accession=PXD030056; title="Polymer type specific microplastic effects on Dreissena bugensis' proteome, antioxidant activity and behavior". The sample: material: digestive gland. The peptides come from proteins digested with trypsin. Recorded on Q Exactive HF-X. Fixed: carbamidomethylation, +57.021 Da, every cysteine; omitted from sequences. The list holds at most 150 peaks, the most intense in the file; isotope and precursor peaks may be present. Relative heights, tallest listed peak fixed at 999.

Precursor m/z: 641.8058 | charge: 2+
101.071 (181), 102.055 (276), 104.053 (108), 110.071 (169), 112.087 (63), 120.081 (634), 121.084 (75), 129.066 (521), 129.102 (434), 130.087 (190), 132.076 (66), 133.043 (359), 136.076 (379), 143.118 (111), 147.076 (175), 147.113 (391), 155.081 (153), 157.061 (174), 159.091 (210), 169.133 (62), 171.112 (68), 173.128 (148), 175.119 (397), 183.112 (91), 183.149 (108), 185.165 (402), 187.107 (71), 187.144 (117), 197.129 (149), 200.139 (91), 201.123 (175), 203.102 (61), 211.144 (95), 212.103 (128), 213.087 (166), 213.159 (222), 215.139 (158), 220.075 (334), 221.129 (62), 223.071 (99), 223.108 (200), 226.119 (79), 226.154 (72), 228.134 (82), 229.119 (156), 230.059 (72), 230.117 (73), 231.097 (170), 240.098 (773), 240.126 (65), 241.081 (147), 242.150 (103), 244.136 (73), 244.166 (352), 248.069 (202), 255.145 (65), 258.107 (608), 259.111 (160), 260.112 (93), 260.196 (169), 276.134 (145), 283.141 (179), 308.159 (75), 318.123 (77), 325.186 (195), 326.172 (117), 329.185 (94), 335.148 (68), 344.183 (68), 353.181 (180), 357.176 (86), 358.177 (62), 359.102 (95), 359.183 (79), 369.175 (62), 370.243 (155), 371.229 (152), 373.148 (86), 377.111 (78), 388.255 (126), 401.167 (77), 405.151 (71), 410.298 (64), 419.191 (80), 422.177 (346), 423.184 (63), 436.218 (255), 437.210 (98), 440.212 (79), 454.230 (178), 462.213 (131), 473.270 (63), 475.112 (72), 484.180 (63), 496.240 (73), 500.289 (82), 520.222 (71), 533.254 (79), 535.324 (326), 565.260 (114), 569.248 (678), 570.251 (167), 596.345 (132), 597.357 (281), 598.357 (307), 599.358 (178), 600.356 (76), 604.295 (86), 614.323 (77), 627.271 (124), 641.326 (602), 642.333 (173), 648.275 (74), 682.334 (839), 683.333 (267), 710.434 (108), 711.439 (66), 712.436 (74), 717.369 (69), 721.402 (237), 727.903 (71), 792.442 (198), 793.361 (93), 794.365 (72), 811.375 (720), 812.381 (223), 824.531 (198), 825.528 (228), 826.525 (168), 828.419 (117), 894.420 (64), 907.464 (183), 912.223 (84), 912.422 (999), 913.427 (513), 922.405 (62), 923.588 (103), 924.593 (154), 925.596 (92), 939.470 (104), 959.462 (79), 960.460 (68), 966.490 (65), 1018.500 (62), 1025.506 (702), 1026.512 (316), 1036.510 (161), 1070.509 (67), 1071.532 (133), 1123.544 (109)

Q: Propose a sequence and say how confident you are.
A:
1. EQLTELFSCR: 99%

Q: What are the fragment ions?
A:
* 101.071 = Q immonium
* 102.055 = a1
* 112.087 = R-NH3 immonium
* 120.081 = F immonium
* 121.084 = F immonium 13C
* 133.043 = C(cam) immonium
* 175.119 = y1
* 240.098 = b2-H2O
* 241.081 = b2-NH3
* 258.107 = b2
* 259.111 = b2 13C
* 318.123 = y2-NH3
* 326.172 = int(LTE-H2O)
* 335.148 = y2
* 344.183 = int(LTE)
* 353.181 = b3-H2O
* 405.151 = y3-NH3
* 422.177 = y3
* 423.184 = y3 13C
* 454.230 = b4-H2O
* 569.248 = y4
* 570.251 = y4 13C
* 682.334 = y5
* 683.333 = y5 13C
* 793.361 = y6-H2O
* 794.365 = y6-H2O 13C
* 811.375 = y6
* 812.381 = y6 13C
* 912.422 = y7
* 913.427 = y7 13C
* 1025.506 = y8
* 1026.512 = y8 13C

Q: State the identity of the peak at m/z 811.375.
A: mz=811.375; ion=y6; description=the last 6 residues (ELFSCR), charge 1+